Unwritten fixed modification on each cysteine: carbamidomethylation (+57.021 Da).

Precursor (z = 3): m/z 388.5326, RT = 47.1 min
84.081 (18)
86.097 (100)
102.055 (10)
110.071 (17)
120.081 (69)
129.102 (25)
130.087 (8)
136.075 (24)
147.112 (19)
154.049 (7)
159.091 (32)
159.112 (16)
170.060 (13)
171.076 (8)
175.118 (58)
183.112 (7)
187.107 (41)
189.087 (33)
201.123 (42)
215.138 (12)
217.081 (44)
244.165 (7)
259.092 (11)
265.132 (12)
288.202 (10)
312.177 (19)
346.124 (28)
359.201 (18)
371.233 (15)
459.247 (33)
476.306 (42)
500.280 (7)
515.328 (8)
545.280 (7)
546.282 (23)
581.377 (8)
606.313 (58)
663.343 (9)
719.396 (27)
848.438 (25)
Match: VSEEIFFHR (prob. 99%)
PTMs: none
Monoisotopic mass: 1162.5771 Da
Explained intensity: 61%
Cleavages seen: 7 of 8
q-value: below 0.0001
Source protein: AAA+ ATPase domain-containing protein (A0A7M7G7F1)
Position in protein: 616-624
Protein's organism: Nasonia vitripennis
Order not shown by the fragments: V1-S2
Peaks accounted for:
  86.097 immonium L/I
  102.055 immonium E
  110.071 immonium H
  120.081 immonium F
  159.112 a2
  175.118 y1
  187.107 b2
  189.087 internal SE-CO
  217.081 internal SE
  259.092 internal EE
  312.177 y2
  346.124 internal SEE
  459.247 y3
  606.313 y4
  719.396 y5
  848.438 y6

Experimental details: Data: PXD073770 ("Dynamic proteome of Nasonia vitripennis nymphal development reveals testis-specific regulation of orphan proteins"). The sample analysed here came from Nasonia vitripennis. The protein sample was treated with trypsin for digestion. Instrument used: Q Exactive HF.